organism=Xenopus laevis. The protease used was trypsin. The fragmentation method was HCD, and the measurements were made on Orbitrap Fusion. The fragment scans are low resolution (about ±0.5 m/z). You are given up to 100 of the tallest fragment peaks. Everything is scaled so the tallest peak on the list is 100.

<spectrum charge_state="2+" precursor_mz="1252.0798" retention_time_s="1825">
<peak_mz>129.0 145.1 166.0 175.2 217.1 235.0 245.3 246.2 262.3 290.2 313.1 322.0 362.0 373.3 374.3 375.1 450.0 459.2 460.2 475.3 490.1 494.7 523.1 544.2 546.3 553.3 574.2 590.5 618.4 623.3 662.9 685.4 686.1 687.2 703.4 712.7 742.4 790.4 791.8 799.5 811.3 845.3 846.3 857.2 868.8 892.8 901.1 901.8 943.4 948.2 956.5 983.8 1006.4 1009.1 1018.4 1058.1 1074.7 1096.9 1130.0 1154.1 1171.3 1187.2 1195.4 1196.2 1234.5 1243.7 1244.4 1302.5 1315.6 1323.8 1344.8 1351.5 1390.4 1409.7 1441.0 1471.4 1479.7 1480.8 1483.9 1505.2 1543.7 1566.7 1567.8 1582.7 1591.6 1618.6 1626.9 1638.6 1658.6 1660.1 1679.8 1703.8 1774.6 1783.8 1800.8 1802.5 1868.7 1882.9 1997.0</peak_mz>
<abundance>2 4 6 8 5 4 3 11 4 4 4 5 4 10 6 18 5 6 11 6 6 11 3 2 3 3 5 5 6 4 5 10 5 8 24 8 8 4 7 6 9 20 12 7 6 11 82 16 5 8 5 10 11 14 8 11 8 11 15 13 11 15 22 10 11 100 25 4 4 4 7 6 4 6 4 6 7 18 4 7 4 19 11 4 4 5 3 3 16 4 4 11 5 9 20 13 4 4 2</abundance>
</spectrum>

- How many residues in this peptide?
  Residue count: 21.

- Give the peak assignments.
  175.2 (y1); 246.2 (y2); 375.1 (y3); 490.1 (y4); 618.4 (y5); 845.3 (y7); 1351.5 (y11); 1479.7 (y12); 1566.7 (y13); 1703.8 (y14); 1800.8 (y15); 901.1 (y15++); 1009.1 (y17++); 1195.4 (y20++); 245.3 (b2); 373.3 (b3); 703.4 (b6); 1543.7 (b13); 1658.6 (b14); 1783.8 (y15-NH3); 685.4 (b6-H2O); 686.1 (b6-NH3); 1006.4 (b9-H2O); 1868.7 (b16-NH3); 1997.0 (b17-NH3); 217.1 (a2); 459.2 (a4); 1130.0 (y19++ or b19++); 846.3 (y7 isotope); 1567.8 (y13 isotope)

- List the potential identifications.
  1) IMQNTDPHSQEYVDNLKDEAR (confidence 0.99)

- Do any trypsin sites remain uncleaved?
  Missed cleavages: 1; C-terminal to K17.

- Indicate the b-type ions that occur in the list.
  b2, b3, b6, b13 and b14.